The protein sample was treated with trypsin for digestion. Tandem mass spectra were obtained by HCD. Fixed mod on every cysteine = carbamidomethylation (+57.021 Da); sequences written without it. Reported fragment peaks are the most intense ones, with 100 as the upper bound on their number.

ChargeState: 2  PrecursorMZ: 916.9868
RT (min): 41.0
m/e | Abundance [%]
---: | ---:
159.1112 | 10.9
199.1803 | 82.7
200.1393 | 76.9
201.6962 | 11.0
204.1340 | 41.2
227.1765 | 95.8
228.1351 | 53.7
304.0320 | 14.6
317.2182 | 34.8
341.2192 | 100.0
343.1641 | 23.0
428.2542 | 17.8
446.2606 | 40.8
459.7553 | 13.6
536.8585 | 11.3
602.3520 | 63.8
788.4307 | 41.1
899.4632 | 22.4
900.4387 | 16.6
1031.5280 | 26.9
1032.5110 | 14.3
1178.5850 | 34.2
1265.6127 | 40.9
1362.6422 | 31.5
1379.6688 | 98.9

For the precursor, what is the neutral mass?
Evaluating 2 × (m/z − 1.00728) gives 1831.959 Da.

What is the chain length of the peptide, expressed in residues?
16 residues in total.

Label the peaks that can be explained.
204.1340 (y2), 317.2182 (y3), 446.2606 (y4), 602.3520 (y6), 788.4307 (y7), 1031.5280 (y9), 1178.5850 (y10), 1265.6127 (y11), 1379.6688 (y12), 227.1765 (b2), 341.2192 (b3), 428.2542 (y4-H2O), 1362.6422 (y12-NH3), 899.4632 (b8-H2O), 900.4387 (b8-NH3), 199.1803 (a2), 200.1393 (internal-LN-CO), 228.1351 (internal-LN)

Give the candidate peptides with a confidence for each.
LLNINSFDQWGVELGK (99%)

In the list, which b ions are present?
b2 and b3.

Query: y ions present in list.
y2, y3, y4, y6, y7, y9, y10, y11 and y12.